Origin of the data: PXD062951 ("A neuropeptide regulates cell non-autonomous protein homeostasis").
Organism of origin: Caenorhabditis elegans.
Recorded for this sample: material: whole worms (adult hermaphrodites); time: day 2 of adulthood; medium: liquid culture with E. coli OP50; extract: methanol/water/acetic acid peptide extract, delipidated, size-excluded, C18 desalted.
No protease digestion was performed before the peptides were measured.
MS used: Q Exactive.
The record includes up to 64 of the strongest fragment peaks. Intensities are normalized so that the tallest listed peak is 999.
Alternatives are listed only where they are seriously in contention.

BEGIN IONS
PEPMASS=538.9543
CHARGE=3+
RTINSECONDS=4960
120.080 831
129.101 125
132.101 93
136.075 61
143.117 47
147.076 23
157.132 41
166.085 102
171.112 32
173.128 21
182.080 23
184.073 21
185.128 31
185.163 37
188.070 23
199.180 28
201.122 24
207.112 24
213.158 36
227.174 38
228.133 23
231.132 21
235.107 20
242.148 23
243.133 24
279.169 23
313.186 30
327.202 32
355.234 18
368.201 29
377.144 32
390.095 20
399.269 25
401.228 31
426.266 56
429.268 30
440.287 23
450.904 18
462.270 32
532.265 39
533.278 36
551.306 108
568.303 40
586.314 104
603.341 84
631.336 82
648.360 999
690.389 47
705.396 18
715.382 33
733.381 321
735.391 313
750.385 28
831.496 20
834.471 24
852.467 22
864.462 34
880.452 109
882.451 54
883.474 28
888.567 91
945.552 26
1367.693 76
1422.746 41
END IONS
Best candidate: GDVKSVFFSPFRMV-(-0.98) (0.90)
PTMs: amidation on the C-terminus
Matched intensity: 66%
Cleavages seen: 6 of 13
Organism: Caenorhabditis elegans
Observed mass: 1613.841 Da
Marked peaks: 648.36: y5, 120.08: immonium F, 733.38: b7, 735.39: y6, 880.45: b8, 551.31: y4, 586.31: b6, 631.34: y5-NH3, 1367.69: b12, 882.45: y7, 568.30: b6-H2O, 532.27: int PFRM, 533.28: prec-NH3^3, 462.27: int KSVF, 401.23: int PFR, 368.20: y6^2, 207.11: int FS-CO, 235.11: int FS